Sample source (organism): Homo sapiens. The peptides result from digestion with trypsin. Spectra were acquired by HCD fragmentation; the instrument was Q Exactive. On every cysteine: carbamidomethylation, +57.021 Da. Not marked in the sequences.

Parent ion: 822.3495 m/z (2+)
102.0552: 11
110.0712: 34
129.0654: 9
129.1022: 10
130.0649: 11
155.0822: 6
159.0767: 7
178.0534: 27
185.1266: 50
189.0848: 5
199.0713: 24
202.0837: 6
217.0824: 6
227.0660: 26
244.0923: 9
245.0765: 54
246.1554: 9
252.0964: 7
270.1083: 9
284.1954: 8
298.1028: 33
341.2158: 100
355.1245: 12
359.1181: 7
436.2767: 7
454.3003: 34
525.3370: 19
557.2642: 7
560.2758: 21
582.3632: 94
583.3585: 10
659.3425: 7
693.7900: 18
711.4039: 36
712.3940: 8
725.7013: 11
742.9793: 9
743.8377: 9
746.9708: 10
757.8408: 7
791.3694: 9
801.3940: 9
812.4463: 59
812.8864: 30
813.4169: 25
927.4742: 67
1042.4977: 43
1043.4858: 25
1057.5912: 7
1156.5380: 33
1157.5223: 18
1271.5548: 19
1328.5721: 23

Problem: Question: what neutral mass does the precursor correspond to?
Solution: Subtract 1.00728 from the m/z and multiply the result by 2: 1642.684 Da.

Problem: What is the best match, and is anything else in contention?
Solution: EDAGDNDDTEGAIGVR(+10) - high, 90%

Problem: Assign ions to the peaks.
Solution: 185.1266 is y1, 284.1954 is y2, 341.2158 is y3, 454.3003 is y4, 525.3370 is y5, 582.3632 is y6, 711.4039 is y7, 812.4463 is y8, 927.4742 is y9, 1042.4977 is y10, 1156.5380 is y11, 1271.5548 is y12, 1328.5721 is y13, 757.8408 is y15^2, 245.0765 is b2, 227.0660 is b2-H2O, 298.1028 is b3-H2O, 355.1245 is b4-H2O, 102.0552 is a1, 217.0824 is a2, 129.0654 is internal AG, 244.0923 is internal DAG, 359.1181 is internal DAGD

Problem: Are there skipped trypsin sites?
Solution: Zero missed sites.